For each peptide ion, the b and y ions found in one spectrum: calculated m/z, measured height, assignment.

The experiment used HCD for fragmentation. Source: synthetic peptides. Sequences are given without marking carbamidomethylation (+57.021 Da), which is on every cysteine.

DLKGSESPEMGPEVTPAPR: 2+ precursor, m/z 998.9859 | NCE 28
175.119 30 <y1>, 229.118 40 <b2>, 272.172 120 <y2>, 343.209 10 <y3>, 357.213 80 <b3>, 414.235 210 <b4>, 440.262 480 <y4>, 501.267 170 <b5>, 541.309 410 <y5>, 630.309 340 <b6>
640.378 100 <y6>, 640.819 40 <y12²⁺>, 684.335 40 <y13²⁺>, 717.341 400 <b7>, 769.420 20 <y7>, 814.394 20 <b8>, 820.883 40 <y16²⁺>, 866.473 260 <y8>, 884.930 999 <y17²⁺>, 923.495 609 <y9>
941.472 529 <y18²⁺>, 943.437 110 <b9>, 1054.535 250 <y10>, 1074.477 150 <b10>, 1131.499 60 <b11>, 1183.578 60 <y11>, 1280.630 829 <y12>, 1357.594 40 <b13>, 1367.662 340 <y13>, 1456.662 40 <b14>
1496.705 40 <y14>, 1640.758 20 <y16>

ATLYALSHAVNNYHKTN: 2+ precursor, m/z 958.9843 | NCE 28
286.176 100 <b3>, 362.203 450 <y3>, 449.239 140 <b4>, 499.262 220 <y4>, 520.277 130 <b5>, 662.326 70 <y5>, 699.350 150 <y12²⁺>, 720.393 70 <b7>, 778.386 120 <b14²⁺>, 816.400 120 <y14²⁺>
842.434 999 <b15²⁺>, 857.452 140 <b8>, 872.942 110 <y15²⁺>, 890.411 210 <y7>, 892.958 450 <b16²⁺>, 928.489 220 <b9>, 989.480 120 <y8>, 1027.557 240 <b10>, 1060.517 200 <y9>, 1141.600 60 <b11>
1197.576 210 <y10>, 1255.643 80 <b12>, 1284.608 320 <y11>, 1418.706 150 <b13>, 1468.729 70 <y13>, 1555.765 140 <b14>

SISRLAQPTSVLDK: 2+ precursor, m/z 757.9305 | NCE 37
147.113 410 <y1>, 201.123 100 <b2>, 262.140 519 <y2>, 375.224 260 <y3>, 378.722 40 <b7²⁺>, 444.257 100 <b4>, 474.292 30 <y4>, 557.341 30 <b5>, 561.324 70 <y5>, 628.378 190 <b6>
756.436 999 <b7>, 759.425 110 <y7>, 954.537 70 <b9>, 1041.569 290 <b10>, 1140.637 250 <b11>, 1253.721 90 <b12>, 1368.748 240 <b13>

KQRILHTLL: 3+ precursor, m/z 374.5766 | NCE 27
132.102 580 <y1>, 245.186 107 <y2>, 388.748 806 <b6²⁺>, 439.272 999 <b7²⁺>, 495.814 354 <b8²⁺>, 497.314 43 <y8²⁺>, 639.430 75 <b5>, 776.489 32 <b6>

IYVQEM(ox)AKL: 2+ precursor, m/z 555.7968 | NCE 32
132.102 20 <y1>, 260.197 130 <y2>, 277.155 739 <b2>, 331.234 70 <y3>, 368.189 30 <y6²⁺>, 376.223 40 <b3>, 417.723 50 <y7²⁺>, 478.269 130 <y4>, 607.312 280 <y5>, 735.371 460 <y6>
834.439 999 <y7>, 979.492 10 <b8>, 997.502 390 <y8>

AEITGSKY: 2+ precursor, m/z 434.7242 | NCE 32
182.081 160 <y1>, 201.087 999 <b2>, 278.142 60 <y5²⁺>, 310.176 400 <y2>, 314.171 80 <b3>, 397.208 160 <y3>, 415.219 30 <b4>, 454.230 480 <y4>, 555.277 939 <y5>, 668.361 539 <y6>
797.404 60 <y7>

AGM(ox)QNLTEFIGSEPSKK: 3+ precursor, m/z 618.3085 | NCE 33
129.066 30 <b2>, 147.113 40 <y1>, 230.150 10 <y4²⁺>, 275.208 50 <y2>, 276.101 90 <b3>, 338.187 20 <y6²⁺>, 362.240 20 <y3>, 366.698 50 <y7²⁺>, 404.160 30 <b4>, 423.240 40 <y8²⁺>
459.293 430 <y4>, 496.774 30 <y9²⁺>, 518.203 60 <b5>, 561.295 20 <y10²⁺>, 588.335 30 <y5>, 611.819 30 <y11²⁺>, 631.287 70 <b6>, 668.361 30 <y12²⁺>, 675.367 120 <y6>, 725.383 40 <y13²⁺>
732.389 999 <y7>, 789.412 40 <y14²⁺>, 845.473 250 <y8>, 861.377 100 <b8>, 862.930 10 <y15²⁺>, 992.541 130 <y9>, 1008.445 50 <b9>, 1121.584 70 <y10>, 1222.631 50 <y11>

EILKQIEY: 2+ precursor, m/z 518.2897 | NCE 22
182.081 999 <y1>, 243.134 270 <b2>, 311.124 120 <y2>, 397.226 80 <y6²⁺>, 427.753 100 <b7²⁺>, 612.372 120 <b5>, 680.361 260 <y5>, 725.456 240 <b6>, 793.445 420 <y6>, 854.498 559 <b7>

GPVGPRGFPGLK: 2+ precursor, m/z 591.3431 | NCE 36
147.113 549 <y1>, 155.081 420 <b2>, 254.150 50 <b3>, 260.197 160 <y2>, 311.171 40 <b4>, 317.218 60 <y3>, 384.711 20 <b8²⁺>, 414.271 330 <y4>, 433.238 30 <b9²⁺>, 461.748 40 <b10²⁺>
464.772 60 <y9²⁺>, 514.306 10 <y10²⁺>, 518.290 10 <b11²⁺>, 562.832 60 <y11²⁺>, 564.325 50 <b6>, 618.361 30 <y6>, 621.347 50 <b7>, 768.415 420 <b8>, 865.468 40 <b9>, 871.515 80 <y8>
922.489 999 <b10>, 928.536 300 <y9>, 1027.605 130 <y10>, 1035.573 310 <b11>

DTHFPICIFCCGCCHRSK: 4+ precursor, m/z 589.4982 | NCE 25
299.635 50 <b5²⁺>, 354.141 30 <b3>, 356.177 40 <b6²⁺>, 390.246 10 <y3>, 408.821 20 <y9³⁺>, 436.192 160 <b7²⁺>, 452.697 20 <y7²⁺>, 457.844 120 <y10³⁺>, 492.734 30 <b8²⁺>, 495.539 30 <y11³⁺>
501.209 190 <b4>, 532.713 90 <y8²⁺>, 548.882 90 <y12³⁺>, 598.262 100 <b5>, 612.728 420 <y9²⁺>, 686.262 999 <y10²⁺>, 711.346 270 <b6>, 742.804 609 <y11²⁺>, 822.820 470 <y12²⁺>, 871.377 170 <b7>
904.388 10 <y7>, 984.461 70 <b8>, 1064.418 10 <y8>